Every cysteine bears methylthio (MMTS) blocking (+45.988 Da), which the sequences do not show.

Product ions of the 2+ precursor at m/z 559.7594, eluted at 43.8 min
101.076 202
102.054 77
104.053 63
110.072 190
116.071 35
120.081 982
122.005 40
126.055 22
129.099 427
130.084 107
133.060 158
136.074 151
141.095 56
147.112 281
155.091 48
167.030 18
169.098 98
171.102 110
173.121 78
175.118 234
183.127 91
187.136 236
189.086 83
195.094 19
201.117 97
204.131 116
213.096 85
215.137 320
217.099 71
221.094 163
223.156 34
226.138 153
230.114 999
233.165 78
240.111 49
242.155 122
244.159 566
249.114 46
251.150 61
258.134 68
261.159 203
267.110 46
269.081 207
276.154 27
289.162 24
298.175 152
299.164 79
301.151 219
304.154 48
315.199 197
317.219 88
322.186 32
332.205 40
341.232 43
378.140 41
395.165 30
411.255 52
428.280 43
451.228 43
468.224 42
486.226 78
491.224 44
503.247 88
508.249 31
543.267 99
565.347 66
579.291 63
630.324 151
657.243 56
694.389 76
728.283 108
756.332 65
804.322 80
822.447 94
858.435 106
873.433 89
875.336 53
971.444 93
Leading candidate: FCQEHLAPK
Conf.: 0.99
Competing matches: nothing close
Modified residues: only the fixed ones
Elemental formula: C49H75N13O13S2
Calculated monoisotopic mass: 1117.5049 Da
Share of listed intensity explained: 29%
Backbone bonds with an ion: 6 of 8
Taxon: Gallus gallus
Observed mass: 1117.504 Da
Residues the ladder does not order: H5-L6, A7-P8
What each peak is: 147.112 (y1), 315.199 (y3), 565.347 (y5), 694.389 (y6), 822.447 (y7), 971.444 (y8), 486.226 (y8^2), 804.322 (b6), 130.084 (y1-17), 298.175 (y3-17), 411.255 (y4-17), 269.081 (a2), 322.186 (HLA internal), 395.165 (QEH internal), 451.228 (EHLA internal), 508.249 (QEHL internal), 102.054 (Imm-E), 110.072 (Imm-H), 120.081 (Imm-F)

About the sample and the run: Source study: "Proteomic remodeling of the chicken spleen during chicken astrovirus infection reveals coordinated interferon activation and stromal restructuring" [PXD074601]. The analysed material came from Gallus gallus. Conditions of this sample: strain: specific-pathogen-free White Leghorn; material: spleen; time: 4 days post-infection. enzyme=trypsin. Spectrometer: Q Exactive.